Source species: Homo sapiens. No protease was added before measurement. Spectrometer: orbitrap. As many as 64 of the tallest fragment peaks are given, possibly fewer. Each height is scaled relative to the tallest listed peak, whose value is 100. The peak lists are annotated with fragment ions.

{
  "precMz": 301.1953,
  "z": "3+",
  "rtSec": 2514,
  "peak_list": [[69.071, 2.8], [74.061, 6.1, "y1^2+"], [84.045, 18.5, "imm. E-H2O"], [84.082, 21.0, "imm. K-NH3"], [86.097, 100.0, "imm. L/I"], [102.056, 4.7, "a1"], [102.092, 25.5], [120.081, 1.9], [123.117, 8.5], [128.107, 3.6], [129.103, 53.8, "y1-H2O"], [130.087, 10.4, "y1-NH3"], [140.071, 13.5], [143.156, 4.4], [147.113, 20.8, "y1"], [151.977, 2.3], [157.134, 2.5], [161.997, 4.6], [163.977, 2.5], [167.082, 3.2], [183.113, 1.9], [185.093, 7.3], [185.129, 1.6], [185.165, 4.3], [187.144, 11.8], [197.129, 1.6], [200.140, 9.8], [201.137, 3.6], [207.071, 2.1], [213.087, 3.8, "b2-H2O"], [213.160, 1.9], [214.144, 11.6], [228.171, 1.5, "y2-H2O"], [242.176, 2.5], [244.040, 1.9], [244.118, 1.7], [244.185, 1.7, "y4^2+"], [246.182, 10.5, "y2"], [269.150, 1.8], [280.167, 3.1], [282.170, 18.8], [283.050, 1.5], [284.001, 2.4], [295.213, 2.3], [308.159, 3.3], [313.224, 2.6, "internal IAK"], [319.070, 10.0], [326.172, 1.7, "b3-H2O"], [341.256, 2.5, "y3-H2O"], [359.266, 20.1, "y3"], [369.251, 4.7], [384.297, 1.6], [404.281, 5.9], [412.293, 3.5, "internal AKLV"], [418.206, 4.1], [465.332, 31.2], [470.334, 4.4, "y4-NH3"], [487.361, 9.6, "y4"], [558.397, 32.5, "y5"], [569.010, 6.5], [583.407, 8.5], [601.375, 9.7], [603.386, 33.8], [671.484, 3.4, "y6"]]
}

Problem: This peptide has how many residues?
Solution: The peptide is 8 residues long.

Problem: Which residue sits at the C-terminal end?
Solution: Lysine (K).

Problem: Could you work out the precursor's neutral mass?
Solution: M = (m/z − 1.00728) × 3 = 900.564 Da.

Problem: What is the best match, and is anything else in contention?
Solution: {"ETIAKLVK": "very strong, 99%"}